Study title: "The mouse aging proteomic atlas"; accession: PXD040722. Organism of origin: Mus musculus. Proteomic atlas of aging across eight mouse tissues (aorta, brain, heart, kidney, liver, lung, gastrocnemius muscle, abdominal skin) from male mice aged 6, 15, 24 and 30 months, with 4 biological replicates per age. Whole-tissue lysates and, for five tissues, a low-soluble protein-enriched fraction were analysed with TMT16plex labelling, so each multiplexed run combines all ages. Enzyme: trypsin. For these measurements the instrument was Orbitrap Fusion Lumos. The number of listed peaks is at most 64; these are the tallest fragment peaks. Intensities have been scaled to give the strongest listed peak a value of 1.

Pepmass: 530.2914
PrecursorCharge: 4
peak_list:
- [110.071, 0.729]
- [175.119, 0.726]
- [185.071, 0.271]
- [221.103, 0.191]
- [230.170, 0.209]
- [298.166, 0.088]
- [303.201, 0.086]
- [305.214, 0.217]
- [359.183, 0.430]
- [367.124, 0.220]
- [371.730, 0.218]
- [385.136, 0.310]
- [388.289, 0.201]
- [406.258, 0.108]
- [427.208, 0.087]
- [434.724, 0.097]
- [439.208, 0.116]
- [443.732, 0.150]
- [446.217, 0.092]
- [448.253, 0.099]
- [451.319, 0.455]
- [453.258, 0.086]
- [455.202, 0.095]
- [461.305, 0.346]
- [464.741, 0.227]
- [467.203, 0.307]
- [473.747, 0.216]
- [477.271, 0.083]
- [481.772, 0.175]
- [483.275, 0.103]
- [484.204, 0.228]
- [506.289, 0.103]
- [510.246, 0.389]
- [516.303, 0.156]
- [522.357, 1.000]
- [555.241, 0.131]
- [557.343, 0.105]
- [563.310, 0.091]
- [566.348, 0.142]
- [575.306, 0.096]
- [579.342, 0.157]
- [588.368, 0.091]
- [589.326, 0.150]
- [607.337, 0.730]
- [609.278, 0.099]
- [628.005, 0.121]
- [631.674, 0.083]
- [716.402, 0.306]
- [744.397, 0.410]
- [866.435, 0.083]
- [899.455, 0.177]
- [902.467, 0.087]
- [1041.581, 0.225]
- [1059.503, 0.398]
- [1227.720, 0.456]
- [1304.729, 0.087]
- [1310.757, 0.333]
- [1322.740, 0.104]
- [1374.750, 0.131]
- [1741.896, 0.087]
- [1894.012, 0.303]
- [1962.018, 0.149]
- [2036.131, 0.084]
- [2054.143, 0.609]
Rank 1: [TMTpro]-GSGTHM[Oxidation]NDK[TMTpro]DK[TMTpro], 99%
Elemental formula: C70[13C]21H151N19[15N]6O29S | Mass error: +0.4 ppm | Intensity explained: 31% | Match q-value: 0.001 | Protein: Basigin (Bsg, P18572) | Residues: 371-381 | Organism: Mus musculus | Measured neutral mass: 2117.136 Da
What each peak is: 451.319 = y1 +K[TMTpro], 566.348 = y2 +D, 557.343 = y4++ +DK[TMTpro], 1227.720 = y5 +N, 1374.750 = y6 +M[Oxidation], 506.289 = b3 +[TMTpro]-GSG, 607.337 = b4 +T, 744.397 = b5 +H, 446.217 = b6++ +M[Oxidation], 1310.757 = y6-CH4SO, 589.326 = b4-H2O, 579.342 = a4, 716.402 = a5, 110.071 = H immonium, 305.214 = cleaved tag